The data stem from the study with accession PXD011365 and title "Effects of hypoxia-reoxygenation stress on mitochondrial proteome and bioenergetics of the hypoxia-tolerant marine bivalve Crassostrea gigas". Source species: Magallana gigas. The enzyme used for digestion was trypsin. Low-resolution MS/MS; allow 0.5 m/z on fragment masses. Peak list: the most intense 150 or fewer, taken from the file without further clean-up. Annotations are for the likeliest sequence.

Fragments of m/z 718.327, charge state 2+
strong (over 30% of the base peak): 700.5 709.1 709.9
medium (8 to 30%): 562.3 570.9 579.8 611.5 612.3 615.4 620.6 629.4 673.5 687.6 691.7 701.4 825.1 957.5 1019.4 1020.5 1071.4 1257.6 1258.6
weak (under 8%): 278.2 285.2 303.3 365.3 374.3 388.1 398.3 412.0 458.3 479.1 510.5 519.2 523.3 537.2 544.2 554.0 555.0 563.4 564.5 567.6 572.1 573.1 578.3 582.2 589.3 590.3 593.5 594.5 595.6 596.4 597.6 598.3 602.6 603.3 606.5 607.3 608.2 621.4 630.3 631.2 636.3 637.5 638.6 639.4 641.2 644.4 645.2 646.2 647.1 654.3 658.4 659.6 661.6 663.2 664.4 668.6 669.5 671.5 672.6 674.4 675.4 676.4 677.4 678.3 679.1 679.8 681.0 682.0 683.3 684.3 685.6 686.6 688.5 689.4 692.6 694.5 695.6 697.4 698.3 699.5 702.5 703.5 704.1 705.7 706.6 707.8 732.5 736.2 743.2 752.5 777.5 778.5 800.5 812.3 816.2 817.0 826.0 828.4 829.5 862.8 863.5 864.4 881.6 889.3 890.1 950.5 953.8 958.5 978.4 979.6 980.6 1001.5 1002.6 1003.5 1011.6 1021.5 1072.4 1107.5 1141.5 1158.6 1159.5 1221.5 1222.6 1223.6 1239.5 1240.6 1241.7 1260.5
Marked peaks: y2 +VC(cam) (278.2), y4 +NS (479.1), y5 +E (608.2), y6 +Q (736.2), y7 +K (864.4), y8 +N (978.4), y9 +E (1107.5), y10²⁺ +N (611.5), b4 (458.3), b6 +NK (700.5), b7 +Q (828.4), b8 +E (957.5), b9 +N (1071.4), b10 +S (1158.6), b10²⁺ (579.8), b11 +V (1257.6), b11²⁺ (629.4), b10-NH3 (1141.5), b11-H2O (1239.5), b11-NH3 (1240.6), a5 (544.2), precursor-H2O²⁺ (709.1), b6 iso1 (701.4), b7 iso1 (829.5), b8 iso1 (958.5), y8 iso1 (979.6), b9 iso1 (1072.4), b10 iso1 (1159.5), b11-NH3 iso1 (1241.7), b11 iso1 (1258.6)
Proposed sequence: LTNENKQENSVC(cam) (high, 99%)
Modified residues: carbamidomethylation on C12
Intensity explained: 39%
Bonds covered: 10 of 11
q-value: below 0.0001
Observed mass: 1434.639 Da